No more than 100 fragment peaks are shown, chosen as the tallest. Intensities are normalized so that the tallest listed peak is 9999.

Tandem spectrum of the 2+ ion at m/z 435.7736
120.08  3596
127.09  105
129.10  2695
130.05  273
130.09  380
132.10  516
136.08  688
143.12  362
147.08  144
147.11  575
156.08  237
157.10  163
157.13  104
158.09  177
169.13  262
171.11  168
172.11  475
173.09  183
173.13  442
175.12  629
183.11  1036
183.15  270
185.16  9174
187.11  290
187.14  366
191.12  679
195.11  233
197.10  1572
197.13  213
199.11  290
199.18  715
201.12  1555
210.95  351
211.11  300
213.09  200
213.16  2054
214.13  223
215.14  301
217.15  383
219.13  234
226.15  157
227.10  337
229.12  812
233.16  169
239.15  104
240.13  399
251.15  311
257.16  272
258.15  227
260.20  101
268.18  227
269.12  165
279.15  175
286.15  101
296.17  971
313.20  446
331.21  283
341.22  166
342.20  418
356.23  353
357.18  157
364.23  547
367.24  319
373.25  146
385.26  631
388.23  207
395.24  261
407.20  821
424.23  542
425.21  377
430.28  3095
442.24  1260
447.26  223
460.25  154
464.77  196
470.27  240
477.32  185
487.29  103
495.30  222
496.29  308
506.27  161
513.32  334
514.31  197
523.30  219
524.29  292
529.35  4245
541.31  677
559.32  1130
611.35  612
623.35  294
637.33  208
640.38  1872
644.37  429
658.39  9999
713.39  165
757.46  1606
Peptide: LVEVGRVV
Est. probability: 99%
Chemical formula: C39H71N11O11; Precursor mass error: -0.9 ppm; Explained intensity: 57%; Observed mass: 869.533 Da; Order not shown by the fragments: none
Ion assignments: int. VG-28 129.10; int. VG 157.10; a2 185.16; int. VE-28 201.12; int. VE-18 211.11; b2 213.16; int. GR 214.13; y2 217.15; int. VE 229.12; int. VGR 313.20; b3 342.20; y3-17 356.23; y3 373.25; y4 430.28; int. EVGR 442.24; y5 529.35; y6-18 640.38; y6 658.39; y7 757.46

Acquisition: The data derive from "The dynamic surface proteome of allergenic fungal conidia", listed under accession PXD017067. Experimental condition: organism: Alternaria alternata; material: resting conidia. Enzymatic digestion was performed using trypsin. MS/MS acquired on Q Exactive.